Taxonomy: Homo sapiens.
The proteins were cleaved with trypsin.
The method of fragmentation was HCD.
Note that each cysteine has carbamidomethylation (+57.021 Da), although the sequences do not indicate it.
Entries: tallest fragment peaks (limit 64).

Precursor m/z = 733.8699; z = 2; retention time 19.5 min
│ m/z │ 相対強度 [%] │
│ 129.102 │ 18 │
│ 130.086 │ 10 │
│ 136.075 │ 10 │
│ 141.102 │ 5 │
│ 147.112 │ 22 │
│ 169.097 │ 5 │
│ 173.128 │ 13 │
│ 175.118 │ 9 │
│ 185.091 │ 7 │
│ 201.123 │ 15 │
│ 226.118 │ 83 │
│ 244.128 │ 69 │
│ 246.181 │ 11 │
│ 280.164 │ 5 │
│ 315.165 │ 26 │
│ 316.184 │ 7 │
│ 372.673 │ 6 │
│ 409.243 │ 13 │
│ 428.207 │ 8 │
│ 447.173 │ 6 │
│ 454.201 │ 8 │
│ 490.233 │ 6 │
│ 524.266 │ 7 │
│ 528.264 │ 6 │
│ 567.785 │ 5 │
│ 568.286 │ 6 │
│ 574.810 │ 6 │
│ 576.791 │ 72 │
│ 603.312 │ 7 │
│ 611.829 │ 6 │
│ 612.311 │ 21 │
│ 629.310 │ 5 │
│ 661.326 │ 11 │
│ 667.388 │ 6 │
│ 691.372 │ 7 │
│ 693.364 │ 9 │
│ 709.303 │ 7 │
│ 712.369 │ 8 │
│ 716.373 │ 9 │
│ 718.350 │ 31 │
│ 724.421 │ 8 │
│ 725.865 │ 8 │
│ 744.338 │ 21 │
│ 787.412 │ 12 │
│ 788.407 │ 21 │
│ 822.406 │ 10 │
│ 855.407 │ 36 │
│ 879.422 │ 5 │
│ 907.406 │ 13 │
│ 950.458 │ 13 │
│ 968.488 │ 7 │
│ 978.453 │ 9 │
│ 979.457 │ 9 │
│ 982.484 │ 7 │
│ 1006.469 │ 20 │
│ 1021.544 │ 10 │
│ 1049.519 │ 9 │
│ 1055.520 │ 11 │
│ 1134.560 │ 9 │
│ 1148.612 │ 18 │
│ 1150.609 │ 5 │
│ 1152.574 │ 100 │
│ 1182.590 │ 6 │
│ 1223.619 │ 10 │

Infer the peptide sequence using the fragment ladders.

Precursor record: m/z 733.8699 | charge 2+ | neutral mass 1465.725 Da.

The y ions, taken from the C-terminus, build up from water plus a proton (19.018):
y1 147.112: +128.094 = K
y2 246.181: +99.069 = V
y3 409.243: +163.062 = Y
y4 524.266: +115.023 = D
y5 661.326: +137.060 = H
y6 718.350: +57.024 = G
y7 855.407: +137.057 = H
y8 968.488: +113.081 = L/I
y9 1055.520: +87.032 = S
y10 1152.574: +97.054 = P
y11 1223.619: +71.045 = A
What remains between the final y ion and the whole peptide (MH+)? 243.11 = a gap consistent with D + K, or G + W, or R + S

b ladder from the N-terminus, baseline proton = 1.007:
b2 244.128: +243.121 = a gap consistent with D + K, or G + W, or R + S
b3 315.165: +71.037 = A

These singly charged ions give only part of the sequence: <243.121>APSLHGHDYVK. Each L may be isoleucine.

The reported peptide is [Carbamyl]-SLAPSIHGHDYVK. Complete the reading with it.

- [Carbamyl]-SL: calculated 243.122, observed 243.121
Its calculated mass is 1465.731 Da, and the precursor gives 1465.725.

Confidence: 0.99
Matched peaks: y1 = 147.112, y2 = 246.181, y3 = 409.243, y4 = 524.266, y5 = 661.326, y6 = 718.350, y7 = 855.407, y7^2 = 428.207, y8 = 968.488, y9 = 1055.520, y9^2 = 528.264, y10 = 1152.574, y10^2 = 576.791, y11 = 1223.619, y11^2 = 612.311, b2 = 244.128, b3 = 315.165, y1-18 = 129.102, y1-17 = 130.086, y10-18 = 1134.560, y10-18^2 = 567.785, b2-18 = 226.118, b8-18 = 788.407, int. AP-28 = 141.102, int. AP = 169.097, int. SI-28 = 173.128, int. PS = 185.091, int. SI = 201.123, int. HGHD = 447.173, int. PSIHGH = 629.310, Imm-Y = 136.075, y10-18^2 M+1 = 568.286